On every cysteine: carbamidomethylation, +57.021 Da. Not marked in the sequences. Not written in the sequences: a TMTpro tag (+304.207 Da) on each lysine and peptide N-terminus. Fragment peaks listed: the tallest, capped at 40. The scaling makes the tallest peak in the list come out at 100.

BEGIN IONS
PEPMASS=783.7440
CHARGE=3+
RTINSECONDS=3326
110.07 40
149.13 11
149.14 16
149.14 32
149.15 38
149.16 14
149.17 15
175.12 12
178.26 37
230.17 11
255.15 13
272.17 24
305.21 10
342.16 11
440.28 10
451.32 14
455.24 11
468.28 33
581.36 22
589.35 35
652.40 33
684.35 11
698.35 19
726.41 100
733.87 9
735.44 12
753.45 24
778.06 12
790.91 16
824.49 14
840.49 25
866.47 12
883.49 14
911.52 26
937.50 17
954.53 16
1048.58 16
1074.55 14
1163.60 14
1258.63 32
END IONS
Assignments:
imm. H 110.07
y1 175.12
y2-NH3 255.15
y2 272.17
intact tag 305.21
internal-HGF 342.16
a1 440.28
internal-HGFL 455.24
b1 468.28
b2 581.36
y5 589.35
b3 652.40
b10 2+ 698.35
y6 726.41
b11 2+ 733.87
b4-H2O 735.44
b4 753.45
parent-NH3 3+ 778.06
b5 824.49
y7-NH3 866.47
y7 883.49
b6 911.52
y8-NH3 937.50
y8 954.53
b9 1258.63
Peptide: YLATASTMDHAR[+0.9840]HGFLPR
Match confidence: 90%
PTMs: citrullination on R12 | Elemental formula: C98[13C]7H162N28[15N]2O29S | Mass error: +3.5 ppm | Bonds covered: 13 of 17 | Protein match: Myelin basic protein (Mbp, P04370) | Location: 146-163 | Neutral mass: 2348.210 Da | Order not shown by the fragments: T7-D9, G14-L16

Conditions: The sample was taken from Mus musculus. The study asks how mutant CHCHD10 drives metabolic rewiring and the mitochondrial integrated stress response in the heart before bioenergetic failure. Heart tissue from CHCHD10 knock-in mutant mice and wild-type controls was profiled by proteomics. Sample details: material: heart. The enzyme used for digestion was trypsin. Instrument: Orbitrap Fusion Lumos; fragmentation: HCD.